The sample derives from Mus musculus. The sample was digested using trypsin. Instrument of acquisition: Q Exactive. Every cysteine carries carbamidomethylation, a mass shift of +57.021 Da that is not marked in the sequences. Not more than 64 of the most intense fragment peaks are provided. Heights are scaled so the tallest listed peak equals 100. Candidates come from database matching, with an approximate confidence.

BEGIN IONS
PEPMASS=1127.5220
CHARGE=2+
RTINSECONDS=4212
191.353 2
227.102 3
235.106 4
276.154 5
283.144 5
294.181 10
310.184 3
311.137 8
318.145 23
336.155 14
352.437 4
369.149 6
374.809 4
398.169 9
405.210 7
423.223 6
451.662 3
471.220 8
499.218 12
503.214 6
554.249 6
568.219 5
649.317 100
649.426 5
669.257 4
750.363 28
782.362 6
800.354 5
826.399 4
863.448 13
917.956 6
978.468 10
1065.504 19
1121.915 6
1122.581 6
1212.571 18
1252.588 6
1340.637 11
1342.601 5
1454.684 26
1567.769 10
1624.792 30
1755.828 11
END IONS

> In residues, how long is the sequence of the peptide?
It has 19 residues.

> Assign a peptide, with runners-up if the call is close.
TSFYMGLNQFSDLTPEEFK (confidence 99%)

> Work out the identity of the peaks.
  227.102 internal PE
  235.106 internal SF
  283.144 internal FY-CO
  294.181 y2
  311.137 internal FY
  318.145 b3-H2O
  336.155 b3
  398.169 internal SFY
  405.210 y3-H2O
  423.223 y3
  471.220 a4
  499.218 b4
  503.214 internal PEEF
  649.317 y5
  669.257 b6-H2O
  750.363 y6
  782.362 b7-H2O
  800.354 b7
  863.448 y7
  978.468 y8
  1065.504 y9
  1212.571 y10
  1340.637 y11
  1454.684 y12
  1567.769 y13
  1624.792 y14
  1755.828 y15

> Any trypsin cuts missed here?
It has none.